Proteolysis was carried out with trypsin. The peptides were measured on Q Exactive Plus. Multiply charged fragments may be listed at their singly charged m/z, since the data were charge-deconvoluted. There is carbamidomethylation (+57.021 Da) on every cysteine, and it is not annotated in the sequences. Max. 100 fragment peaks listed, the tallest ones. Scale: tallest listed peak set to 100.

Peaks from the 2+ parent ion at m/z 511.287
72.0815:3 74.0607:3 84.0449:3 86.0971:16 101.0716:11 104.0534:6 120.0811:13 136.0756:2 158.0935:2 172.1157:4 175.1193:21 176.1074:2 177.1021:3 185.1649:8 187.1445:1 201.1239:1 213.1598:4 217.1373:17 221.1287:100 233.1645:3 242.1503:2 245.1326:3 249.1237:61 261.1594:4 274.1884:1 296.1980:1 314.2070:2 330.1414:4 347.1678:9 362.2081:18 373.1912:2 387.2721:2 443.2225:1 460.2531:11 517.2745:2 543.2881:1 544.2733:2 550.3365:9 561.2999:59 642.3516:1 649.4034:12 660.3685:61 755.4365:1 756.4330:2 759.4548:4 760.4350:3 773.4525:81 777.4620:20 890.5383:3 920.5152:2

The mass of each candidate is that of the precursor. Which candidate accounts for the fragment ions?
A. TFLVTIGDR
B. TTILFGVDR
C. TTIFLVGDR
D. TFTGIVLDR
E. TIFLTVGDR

Option: A; peptide: TFLVTIGDR.

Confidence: secure, 99%
Fragment matches: 175.1193: y1 | 347.1678: y3 | 460.2531: y4 | 561.2999: y5 | 660.3685: y6 | 773.4525: y7 | 920.5152: y8 | 249.1237: b2 | 362.2081: b3 | 158.0935: y1-NH3 | 330.1414: y3-NH3 | 443.2225: y4-NH3 | 543.2881: y5-H2O | 544.2733: y5-NH3 | 642.3516: y6-H2O | 755.4365: y7-H2O | 756.4330: y7-NH3 | 74.0607: a1 | 221.1287: a2 | 185.1649: int(LV-CO) | 201.1239: int(VT) | 213.1598: int(LV) | 233.1645: int(FL-CO) | 261.1594: int(FL) | 296.1980: int(LVT-H2O) | 314.2070: int(LVT) | 72.0815: Imm-V | 86.0971: Imm-L/I | 120.0811: Imm-F